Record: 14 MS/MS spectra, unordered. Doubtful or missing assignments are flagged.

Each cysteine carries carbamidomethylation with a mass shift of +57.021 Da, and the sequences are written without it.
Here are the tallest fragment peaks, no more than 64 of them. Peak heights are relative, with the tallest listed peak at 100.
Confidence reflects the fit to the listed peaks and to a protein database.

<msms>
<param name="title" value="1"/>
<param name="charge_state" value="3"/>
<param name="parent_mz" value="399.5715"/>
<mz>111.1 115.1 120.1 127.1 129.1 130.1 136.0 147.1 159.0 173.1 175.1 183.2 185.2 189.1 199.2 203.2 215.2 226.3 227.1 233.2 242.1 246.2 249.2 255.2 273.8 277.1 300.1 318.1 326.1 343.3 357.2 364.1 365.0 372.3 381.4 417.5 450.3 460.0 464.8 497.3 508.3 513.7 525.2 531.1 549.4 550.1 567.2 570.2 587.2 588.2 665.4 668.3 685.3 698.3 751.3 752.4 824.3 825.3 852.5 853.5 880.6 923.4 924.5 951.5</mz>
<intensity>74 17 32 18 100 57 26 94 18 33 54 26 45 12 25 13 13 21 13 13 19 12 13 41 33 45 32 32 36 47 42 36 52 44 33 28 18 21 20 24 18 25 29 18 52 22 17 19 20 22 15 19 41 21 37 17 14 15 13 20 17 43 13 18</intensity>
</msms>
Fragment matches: 147.1 (y1 +K) | 357.2 (y3 +PL) | 364.1 (b6++) | 129.1 (y1-H2O) | 242.1 (y2-H2O) | 300.1 (y5++ or b5++)
First choice: ERPKSELPLK (near certain, 98%)
Elemental formula: C53H93N15O16; Intensity explained: 17%; From protein: Integrin beta-1-binding protein 2 (ITGB1BP2, Q9UKP3); Organism: Homo sapiens

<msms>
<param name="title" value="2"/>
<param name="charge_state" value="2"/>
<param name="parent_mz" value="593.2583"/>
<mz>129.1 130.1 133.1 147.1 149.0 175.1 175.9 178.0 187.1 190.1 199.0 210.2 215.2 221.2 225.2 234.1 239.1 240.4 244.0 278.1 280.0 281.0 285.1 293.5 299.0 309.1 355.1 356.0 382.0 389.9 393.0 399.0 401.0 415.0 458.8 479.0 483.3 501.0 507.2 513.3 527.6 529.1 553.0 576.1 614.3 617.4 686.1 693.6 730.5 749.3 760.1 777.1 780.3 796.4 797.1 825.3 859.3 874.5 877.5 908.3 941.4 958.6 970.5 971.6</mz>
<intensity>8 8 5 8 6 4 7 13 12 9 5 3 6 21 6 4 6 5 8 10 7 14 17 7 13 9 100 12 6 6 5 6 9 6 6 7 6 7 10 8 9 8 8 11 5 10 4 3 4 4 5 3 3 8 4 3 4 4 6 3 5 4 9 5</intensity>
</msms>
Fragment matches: 147.1 (y1 +K) | 529.1 (y8++) | 796.4 (b6) | 129.1 (y1-H2O)
First choice: EYMENEKDK (very likely, 90%)
Elemental formula: C49H76N12O20S; Intensity explained: 6%; From protein: A-kinase anchor protein 9 (AKAP9, Q99996); Organism: Homo sapiens

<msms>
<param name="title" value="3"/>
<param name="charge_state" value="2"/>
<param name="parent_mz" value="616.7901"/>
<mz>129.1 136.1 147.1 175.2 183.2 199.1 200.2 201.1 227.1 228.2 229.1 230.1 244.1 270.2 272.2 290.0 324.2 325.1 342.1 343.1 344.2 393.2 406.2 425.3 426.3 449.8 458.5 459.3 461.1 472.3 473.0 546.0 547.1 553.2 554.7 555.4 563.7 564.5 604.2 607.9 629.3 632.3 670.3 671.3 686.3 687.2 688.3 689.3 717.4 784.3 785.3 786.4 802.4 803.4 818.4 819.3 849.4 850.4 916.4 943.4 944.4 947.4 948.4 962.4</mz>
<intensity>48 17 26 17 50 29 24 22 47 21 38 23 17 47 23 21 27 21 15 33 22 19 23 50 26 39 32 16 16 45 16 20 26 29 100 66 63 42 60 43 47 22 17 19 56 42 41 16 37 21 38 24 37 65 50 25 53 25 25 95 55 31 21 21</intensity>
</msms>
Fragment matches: 175.2 (y1 +R) | 547.1 (y5) | 604.2 (y6 +G) | 717.4 (y7 +I) | 943.4 (y9 +PE) | 472.3 (y9++) | 290.0 (b2 +EC) | 629.3 (b5 +PEI) | 686.3 (b6 +G) | 272.2 (b2-H2O) | 607.9 (precursor-H2O++) | 944.4 (y9 isotope)
First choice: ECPEIGPFAGR (near certain, 99%)
Elemental formula: C53H81N15O17S; Intensity explained: 24%; From protein: Biorientation of chromosomes in cell division protein 1-like 1 (BOD1L1, Q8NFC6); Organism: Homo sapiens

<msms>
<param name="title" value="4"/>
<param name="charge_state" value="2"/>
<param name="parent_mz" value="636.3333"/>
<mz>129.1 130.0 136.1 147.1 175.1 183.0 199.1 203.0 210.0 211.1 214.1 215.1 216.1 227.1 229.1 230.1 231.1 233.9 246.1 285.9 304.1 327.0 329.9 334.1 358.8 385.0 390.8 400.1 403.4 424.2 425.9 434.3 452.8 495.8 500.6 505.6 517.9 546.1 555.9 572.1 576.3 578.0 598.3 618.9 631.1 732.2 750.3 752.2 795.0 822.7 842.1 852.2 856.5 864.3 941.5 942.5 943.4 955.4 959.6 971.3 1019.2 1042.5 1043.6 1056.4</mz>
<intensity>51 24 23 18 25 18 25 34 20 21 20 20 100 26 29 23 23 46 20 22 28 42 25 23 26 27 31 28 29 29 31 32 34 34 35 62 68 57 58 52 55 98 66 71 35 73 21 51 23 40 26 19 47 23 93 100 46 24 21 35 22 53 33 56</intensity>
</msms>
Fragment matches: 175.1 (y1 +R) | 246.1 (y2 +A) | 631.1 (y6) | 942.5 (y9 +VDP) | 1043.6 (y10 +T) | 572.1 (y11++ +V) | 229.1 (b2 +EV) | 856.5 (b8) | 955.4 (b9 +V) | 211.1 (b2-H2O) | 943.4 (y9 isotope)
First choice: EVTVDPNTVAAR (very likely, 90%)
Elemental formula: C53H90N16O20; Intensity explained: 17%; From protein: Transmembrane protein 74 (TMEM74, Q96NL1); Organism: Homo sapiens

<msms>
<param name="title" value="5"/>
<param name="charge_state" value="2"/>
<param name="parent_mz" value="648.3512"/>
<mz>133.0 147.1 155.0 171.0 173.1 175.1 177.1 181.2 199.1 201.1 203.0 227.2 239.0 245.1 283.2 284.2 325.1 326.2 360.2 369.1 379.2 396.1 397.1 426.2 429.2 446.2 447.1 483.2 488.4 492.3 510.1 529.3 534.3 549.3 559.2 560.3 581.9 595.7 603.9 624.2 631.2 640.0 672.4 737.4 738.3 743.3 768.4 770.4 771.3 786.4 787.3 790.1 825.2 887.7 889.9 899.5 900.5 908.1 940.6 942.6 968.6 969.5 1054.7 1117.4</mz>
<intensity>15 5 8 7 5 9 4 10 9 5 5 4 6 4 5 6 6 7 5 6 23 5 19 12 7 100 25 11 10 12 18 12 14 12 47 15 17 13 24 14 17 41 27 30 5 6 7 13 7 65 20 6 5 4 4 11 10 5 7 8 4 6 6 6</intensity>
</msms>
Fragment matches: 175.1 (y1 +R) | 446.2 (y4 +PSS) | 559.2 (y5 +L) | 672.4 (y6 +L) | 786.4 (y7 +N) | 899.5 (y8 +L) | 549.3 (y10++ +PT) | 199.1 (b2 +(-17.03)-QS) | 397.1 (b4 +PT) | 510.1 (b5 +L) | 624.2 (b6 +N) | 737.4 (b7 +L) | 245.1 (y2-NH3) | 429.2 (y4-NH3) | 768.4 (y7-H2O) | 181.2 (b2-H2O) | 379.2 (b4-H2O) | 492.3 (b5-H2O) | 171.0 (a2) | 369.1 (a4) | 447.1 (y4 isotope) | 560.3 (y5 isotope) | 738.3 (b7 isotope) | 787.3 (y7 isotope)
First choice: (-17.03)-QSPTLNLLPSSR (near certain, 99%)
Elemental formula: C56H94N16O19; Intensity explained: 58%; From protein: Ubinuclein-2 (UBN2, Q6ZU65); Organism: Homo sapiens

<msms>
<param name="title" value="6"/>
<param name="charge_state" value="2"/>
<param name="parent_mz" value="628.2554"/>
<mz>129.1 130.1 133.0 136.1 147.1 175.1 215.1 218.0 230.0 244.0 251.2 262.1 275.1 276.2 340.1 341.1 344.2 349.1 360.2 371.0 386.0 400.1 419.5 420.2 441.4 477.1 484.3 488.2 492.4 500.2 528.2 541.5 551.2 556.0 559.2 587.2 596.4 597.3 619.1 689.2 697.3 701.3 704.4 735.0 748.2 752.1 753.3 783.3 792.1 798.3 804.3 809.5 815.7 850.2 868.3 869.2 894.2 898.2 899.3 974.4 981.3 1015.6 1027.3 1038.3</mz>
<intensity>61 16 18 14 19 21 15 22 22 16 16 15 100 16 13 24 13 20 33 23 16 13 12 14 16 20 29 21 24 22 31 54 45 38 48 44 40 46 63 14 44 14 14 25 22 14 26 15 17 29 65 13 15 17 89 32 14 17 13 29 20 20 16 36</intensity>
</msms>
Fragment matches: 175.1 (y1 +R) | 262.1 (y2 +S) | 349.1 (y3 +S) | 477.1 (y4 +Q) | 753.3 (y6 +EM(+15.99)) | 868.3 (y7 +D) | 981.3 (y8 +I) | 1038.3 (y9 +G) | 218.0 (b2 +CG) | 275.1 (b3 +G) | 133.0 (a1) | 360.2 (a4) | 619.1 (precursor-H2O++) | 869.2 (y7 isotope)
First choice: CGGIDEM(+15.99)QSSR (near certain, 99%)
Elemental formula: C46H78N16O21S2; Intensity explained: 30%; From protein: Zinc finger protein 148 (ZNF148, Q9UQR1); Organism: Homo sapiens

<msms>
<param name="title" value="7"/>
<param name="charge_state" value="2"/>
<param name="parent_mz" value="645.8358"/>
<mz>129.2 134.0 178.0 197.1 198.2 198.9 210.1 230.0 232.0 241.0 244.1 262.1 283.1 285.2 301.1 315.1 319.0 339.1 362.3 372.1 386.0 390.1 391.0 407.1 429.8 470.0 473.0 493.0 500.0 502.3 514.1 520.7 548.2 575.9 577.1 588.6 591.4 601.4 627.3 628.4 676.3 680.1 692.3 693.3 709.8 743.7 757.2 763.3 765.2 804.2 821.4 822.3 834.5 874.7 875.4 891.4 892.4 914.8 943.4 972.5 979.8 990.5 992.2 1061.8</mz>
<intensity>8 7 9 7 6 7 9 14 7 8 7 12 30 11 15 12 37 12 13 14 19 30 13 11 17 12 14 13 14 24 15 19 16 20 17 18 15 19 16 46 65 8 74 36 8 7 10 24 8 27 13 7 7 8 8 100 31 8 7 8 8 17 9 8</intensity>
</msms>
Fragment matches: 262.1 (y2 +SR) | 591.4 (y5 +VET) | 763.3 (y7 +TA) | 834.5 (y8 +A) | 891.4 (y9 +G) | 990.5 (y10 +V) | 1061.8 (y11 +A) | 230.0 (b3 +AAS) | 301.1 (b4 +A) | 244.1 (y2-H2O) | 972.5 (y10-H2O) | 283.1 (b4-H2O) | 372.1 (a5) | 892.4 (y9 isotope)
First choice: AASAVGATAVETSR (near certain, 99%)
Elemental formula: C52H91N17O21; Intensity explained: 27%; From protein: Ankyrin repeat domain-containing protein SOWAHD (SOWAHD, A6NJG2); Organism: Homo sapiens

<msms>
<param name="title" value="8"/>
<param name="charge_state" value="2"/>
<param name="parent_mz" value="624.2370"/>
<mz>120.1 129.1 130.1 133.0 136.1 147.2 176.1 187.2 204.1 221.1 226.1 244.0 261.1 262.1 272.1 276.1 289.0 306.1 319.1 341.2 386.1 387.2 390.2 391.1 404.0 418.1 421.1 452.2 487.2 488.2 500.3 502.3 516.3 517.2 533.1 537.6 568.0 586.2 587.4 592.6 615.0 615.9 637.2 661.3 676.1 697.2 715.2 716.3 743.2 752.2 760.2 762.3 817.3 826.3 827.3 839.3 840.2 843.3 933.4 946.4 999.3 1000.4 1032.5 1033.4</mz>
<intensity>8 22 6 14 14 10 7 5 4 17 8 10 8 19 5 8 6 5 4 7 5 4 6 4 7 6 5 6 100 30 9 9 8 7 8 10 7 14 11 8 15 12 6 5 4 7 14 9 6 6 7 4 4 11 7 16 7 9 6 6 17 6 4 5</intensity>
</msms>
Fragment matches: 147.2 (y1 +K) | 204.1 (y2 +G) | 319.1 (y3 +D) | 390.2 (y4 +A) | 637.2 (y6 +CS) | 752.2 (y7 +D) | 839.3 (y8 +S) | 999.3 (y9 +C) | 500.3 (y9++) | 129.1 (y1-H2O) | 221.1 (a2) | 743.2 (a6) | 615.0 (precursor-H2O++) | 1000.4 (y9 isotope)
First choice: FTCSDCSADGK (near certain, 99%)
Elemental formula: C48H74N14O21S2; Intensity explained: 22%; From protein: Cysteine-rich protein 2-binding protein (KAT14, Q9H8E8); Organism: Homo sapiens

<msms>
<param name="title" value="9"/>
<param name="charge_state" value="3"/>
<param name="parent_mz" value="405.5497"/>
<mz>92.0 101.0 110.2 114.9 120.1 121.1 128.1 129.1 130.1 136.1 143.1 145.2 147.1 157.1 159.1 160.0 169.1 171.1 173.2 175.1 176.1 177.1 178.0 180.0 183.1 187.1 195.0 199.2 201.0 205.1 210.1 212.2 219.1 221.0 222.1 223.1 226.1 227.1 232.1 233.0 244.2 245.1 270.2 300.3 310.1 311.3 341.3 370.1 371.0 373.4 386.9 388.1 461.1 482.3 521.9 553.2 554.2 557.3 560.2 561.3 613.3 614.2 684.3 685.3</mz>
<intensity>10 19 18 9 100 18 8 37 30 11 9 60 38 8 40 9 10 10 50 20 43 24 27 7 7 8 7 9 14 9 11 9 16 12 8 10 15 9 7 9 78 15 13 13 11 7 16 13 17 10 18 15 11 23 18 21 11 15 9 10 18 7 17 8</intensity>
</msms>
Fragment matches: 147.1 (y1 +K) | 244.2 (y2 +P) | 561.3 (y4 +MW) | 521.9 (y8++) | 557.3 (y9++ +A) | 173.2 (b2 +TA) | 270.2 (b5++ +LRP) | 129.1 (y1-H2O) | 145.2 (a2) | 159.1 (Imm-W)
First choice: TALRPDMWPK (near certain, 99%)
Elemental formula: C55H87N15O14S; Intensity explained: 31%; From protein: Transformation/transcription domain-associated protein (TRRAP, Q9Y4A5); Organism: Homo sapiens

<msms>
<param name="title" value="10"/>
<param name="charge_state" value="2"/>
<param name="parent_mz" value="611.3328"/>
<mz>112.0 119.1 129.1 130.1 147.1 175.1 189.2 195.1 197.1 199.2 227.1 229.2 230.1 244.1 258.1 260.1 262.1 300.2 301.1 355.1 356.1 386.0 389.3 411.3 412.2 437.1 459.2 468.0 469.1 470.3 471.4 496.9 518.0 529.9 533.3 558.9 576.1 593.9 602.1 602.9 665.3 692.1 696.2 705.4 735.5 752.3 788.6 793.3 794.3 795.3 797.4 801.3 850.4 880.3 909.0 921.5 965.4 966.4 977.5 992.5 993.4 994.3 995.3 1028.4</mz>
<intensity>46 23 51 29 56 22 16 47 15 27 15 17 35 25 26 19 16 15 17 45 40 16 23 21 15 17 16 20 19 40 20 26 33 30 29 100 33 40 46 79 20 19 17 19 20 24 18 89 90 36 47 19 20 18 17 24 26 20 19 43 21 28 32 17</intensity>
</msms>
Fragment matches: 147.1 (y1 +K) | 260.1 (y2 +L) | 470.3 (y4 +PI) | 735.5 (y6 +HQ) | 850.4 (y7 +D) | 921.5 (y8 +A) | 992.5 (y9 +A) | 496.9 (y9++) | 230.1 (b2 +TQ) | 301.1 (b3 +A) | 752.3 (b7) | 129.1 (y1-H2O) | 355.1 (b4-NH3 or y3-H2O) | 602.1 (precursor-H2O++) | 993.4 (y9 isotope)
First choice: TQAADHQPILK (near certain, 99%)
Elemental formula: C53H88N16O17; Intensity explained: 25%; From protein: Myb/SANT-like DNA-binding domain-containing protein 7 (MSANTD7, A0A1W2PQ72); Organism: Homo sapiens

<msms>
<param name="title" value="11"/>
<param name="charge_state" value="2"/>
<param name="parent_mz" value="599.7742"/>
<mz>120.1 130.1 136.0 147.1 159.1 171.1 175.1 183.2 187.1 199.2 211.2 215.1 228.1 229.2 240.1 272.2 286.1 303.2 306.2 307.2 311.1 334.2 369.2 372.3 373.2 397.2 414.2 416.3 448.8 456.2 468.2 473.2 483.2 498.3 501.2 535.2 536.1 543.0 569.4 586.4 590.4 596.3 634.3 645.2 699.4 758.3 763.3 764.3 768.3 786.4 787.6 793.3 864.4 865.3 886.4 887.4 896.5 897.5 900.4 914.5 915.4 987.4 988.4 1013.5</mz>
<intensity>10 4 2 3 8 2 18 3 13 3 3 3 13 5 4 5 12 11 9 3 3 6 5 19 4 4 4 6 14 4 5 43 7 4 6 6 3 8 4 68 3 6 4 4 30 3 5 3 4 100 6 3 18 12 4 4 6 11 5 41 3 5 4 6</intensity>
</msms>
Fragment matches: 147.1 (y1 +K) | 171.1 (b2 +IG) | 334.2 (b3 +Y) | 763.3 (b7) | 130.1 (y1-NH3) | 306.2 (a3) | 864.4 (a8) | 136.0 (Imm-Y)
First choice: IGYTNVDECK (very likely, 90%)
Elemental formula: C50H79N13O19S; Intensity explained: 8%; From protein: Zinc finger protein 208 (ZNF208, O43345); Organism: Homo sapiens

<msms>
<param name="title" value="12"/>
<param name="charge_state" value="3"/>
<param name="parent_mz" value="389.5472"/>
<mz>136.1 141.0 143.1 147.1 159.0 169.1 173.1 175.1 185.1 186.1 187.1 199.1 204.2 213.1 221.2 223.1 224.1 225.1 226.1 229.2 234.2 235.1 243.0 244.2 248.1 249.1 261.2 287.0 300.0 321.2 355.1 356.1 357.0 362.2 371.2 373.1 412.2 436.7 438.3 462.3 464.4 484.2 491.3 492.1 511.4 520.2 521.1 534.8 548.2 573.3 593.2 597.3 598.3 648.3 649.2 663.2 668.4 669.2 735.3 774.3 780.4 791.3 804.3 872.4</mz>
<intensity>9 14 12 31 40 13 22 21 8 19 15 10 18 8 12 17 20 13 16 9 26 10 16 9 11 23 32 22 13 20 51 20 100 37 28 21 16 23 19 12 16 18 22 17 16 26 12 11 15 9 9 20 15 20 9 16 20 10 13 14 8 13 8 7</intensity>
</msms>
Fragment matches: 147.1 (y1 +K) | 234.2 (y2 +S) | 371.2 (y3 +H) | 484.2 (y4 +L) | 597.3 (y5 +L) | 668.4 (y6 +A) | 491.3 (y9++ +ANQ) | 186.1 (b3 +GGA) | 669.2 (y6 isotope)
First choice: GGAANQALLHSK (very likely, 90%)
Elemental formula: C49H83N17O16; Intensity explained: 16%; From protein: Histone-lysine N-methyltransferase, H3 lysine-36 specific (NSD1, Q96L73); Organism: Homo sapiens

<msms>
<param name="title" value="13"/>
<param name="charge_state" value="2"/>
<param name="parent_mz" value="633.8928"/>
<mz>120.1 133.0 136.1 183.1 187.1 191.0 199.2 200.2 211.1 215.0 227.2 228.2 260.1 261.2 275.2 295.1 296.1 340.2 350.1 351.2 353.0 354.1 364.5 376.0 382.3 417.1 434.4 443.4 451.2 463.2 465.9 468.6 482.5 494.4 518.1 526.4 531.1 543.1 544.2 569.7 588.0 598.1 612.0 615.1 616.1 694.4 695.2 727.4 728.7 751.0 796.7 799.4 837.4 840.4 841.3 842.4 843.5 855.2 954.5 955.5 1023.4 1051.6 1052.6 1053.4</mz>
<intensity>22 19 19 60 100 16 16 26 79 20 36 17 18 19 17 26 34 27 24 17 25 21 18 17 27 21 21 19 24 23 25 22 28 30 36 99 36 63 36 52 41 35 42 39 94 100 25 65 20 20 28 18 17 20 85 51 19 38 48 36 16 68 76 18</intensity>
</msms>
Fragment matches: no assignments
First choice: unassigned

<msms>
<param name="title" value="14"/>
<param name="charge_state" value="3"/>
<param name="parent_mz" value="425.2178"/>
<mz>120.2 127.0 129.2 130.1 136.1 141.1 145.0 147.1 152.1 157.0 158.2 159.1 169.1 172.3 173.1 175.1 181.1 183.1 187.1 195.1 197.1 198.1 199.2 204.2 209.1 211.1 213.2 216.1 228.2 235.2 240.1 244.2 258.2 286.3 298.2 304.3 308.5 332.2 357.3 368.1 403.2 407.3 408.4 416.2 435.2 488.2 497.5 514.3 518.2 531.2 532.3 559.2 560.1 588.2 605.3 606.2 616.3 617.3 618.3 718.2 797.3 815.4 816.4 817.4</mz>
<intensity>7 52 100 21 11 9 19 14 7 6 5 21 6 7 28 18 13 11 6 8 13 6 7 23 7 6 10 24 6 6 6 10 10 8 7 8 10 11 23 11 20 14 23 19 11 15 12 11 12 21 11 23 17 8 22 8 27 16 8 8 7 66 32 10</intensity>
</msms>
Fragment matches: 147.1 (y1 +K) | 204.2 (y2 +G) | 332.2 (y3 +Q) | 403.2 (y4 +A) | 518.2 (y5 +D) | 605.3 (y6 +S) | 815.4 (y8 +PL) | 408.4 (y8++) | 173.1 (b2 +GD) | 244.2 (b3 +A) | 129.2 (y1-H2O) | 187.1 (y2-NH3) | 145.0 (a2) | 216.1 (a3) | 606.2 (y6 isotope) | 816.4 (y8 isotope)
First choice: GDASKPLSDAQGK (near certain, 99%)
Elemental formula: C52H88N16O21; Intensity explained: 42%; From protein: Zinc finger protein 830 (ZNF830, Q96NB3); Organism: Homo sapiens

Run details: The analysed material came from Homo sapiens. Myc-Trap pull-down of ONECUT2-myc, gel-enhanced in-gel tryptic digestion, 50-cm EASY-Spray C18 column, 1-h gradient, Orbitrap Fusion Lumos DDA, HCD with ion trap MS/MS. Digest: trypsin. Spectra from Orbitrap Fusion Lumos. Low-resolution MS/MS; allow 0.5 m/z on fragment masses.